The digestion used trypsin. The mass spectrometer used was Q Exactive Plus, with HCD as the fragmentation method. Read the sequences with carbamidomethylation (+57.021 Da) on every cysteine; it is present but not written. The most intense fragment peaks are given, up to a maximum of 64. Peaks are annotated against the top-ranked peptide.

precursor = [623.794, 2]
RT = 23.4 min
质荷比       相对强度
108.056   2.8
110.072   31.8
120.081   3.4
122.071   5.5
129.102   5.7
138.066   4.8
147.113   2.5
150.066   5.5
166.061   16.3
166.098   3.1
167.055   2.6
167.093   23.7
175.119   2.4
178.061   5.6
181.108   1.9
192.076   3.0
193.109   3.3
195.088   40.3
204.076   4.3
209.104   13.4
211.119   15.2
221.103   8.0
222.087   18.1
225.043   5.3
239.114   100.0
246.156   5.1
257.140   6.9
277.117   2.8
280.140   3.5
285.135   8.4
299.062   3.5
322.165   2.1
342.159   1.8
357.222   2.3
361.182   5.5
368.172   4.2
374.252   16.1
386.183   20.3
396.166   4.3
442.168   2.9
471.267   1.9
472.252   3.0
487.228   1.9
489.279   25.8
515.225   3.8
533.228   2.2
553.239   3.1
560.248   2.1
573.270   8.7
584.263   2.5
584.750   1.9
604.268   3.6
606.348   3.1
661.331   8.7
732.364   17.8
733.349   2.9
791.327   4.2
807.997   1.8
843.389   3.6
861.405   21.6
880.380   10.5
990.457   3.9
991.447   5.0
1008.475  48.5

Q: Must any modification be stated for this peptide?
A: No, none.

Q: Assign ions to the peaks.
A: 147.113: y1 +K | 374.252: y3 +RA | 489.279: y4 +D | 661.331: y6 +GD | 732.364: y7 +A | 861.405: y8 +E | 1008.475: y9 +F | 573.270: y10 2+ +H | 239.114: b2 +TH | 386.183: b3 +F | 515.225: b4 +E | 129.102: y1-H2O | 357.222: y3-NH3 | 471.267: y4-H2O | 472.252: y4-NH3 | 322.165: y6-H2O 2+ | 843.389: y8-H2O | 990.457: y9-H2O | 991.447: y9-NH3 | 221.103: b2-H2O | 368.172: b3-H2O | 211.119: a2 | 487.228: a4 | 257.140: internal HF-CO | 277.117: internal FE | 285.135: internal HF | 110.072: H immonium | 120.081: F immonium

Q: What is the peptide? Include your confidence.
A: THFEAGDDRAK - 99%

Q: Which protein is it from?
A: Photosystem I reaction center subunit V, chloroplastic (PSAG, Q9S7N7), residues 103 to 113 (not unique: other genes encoding it, 2).